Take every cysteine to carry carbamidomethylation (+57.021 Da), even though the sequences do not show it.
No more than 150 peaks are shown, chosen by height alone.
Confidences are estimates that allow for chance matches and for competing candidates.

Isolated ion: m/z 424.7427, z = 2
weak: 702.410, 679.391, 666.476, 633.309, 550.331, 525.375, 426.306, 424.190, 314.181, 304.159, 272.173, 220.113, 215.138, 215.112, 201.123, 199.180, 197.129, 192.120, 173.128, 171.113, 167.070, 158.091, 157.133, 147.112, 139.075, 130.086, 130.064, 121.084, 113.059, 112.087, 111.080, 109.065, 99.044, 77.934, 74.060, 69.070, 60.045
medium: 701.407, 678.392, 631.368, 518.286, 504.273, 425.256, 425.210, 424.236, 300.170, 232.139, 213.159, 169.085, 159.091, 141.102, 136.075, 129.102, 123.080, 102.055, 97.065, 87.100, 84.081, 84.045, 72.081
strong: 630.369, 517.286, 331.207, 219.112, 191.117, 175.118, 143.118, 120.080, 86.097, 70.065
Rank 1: FALWVGR (confident)
Formula: C42H61N11O8
Monoisotopic mass: 847.4705 Da
Mass error: +0.5 ppm
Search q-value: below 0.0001
Taxon: Mus musculus
Residues whose order the peaks leave open: none
Fragment annotation:
175.12 → y(1) +R
232.14 → y(2) +G
331.21 → y(3) +V
517.29 → y(4) +W
630.37 → y(5) +L
701.41 → y(6) +A
219.11 → b(2) +FA
158.09 → y(1)-NH3
215.11 → y(2)-NH3
191.12 → a(2)
272.17 → LW-CO internal
300.17 → LW internal
72.08 → imm. V
86.10 → imm. L/I
112.09 → imm. R-NH3
120.08 → imm. F
159.09 → imm. W
87.10 → imm. L/I 13C
121.08 → imm. F 13C
192.12 → a(2) 13C
220.11 → b(2) 13C
518.29 → y(4) 13C
631.37 → y(5) 13C
702.41 → y(6) 13C

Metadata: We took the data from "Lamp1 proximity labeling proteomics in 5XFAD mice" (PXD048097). In terms of species, the sample is from Mus musculus. Sample conditions: treatment: proximity labeling with Lamp1 bait. The protease here was trypsin. Instrument: Q Exactive, HCD.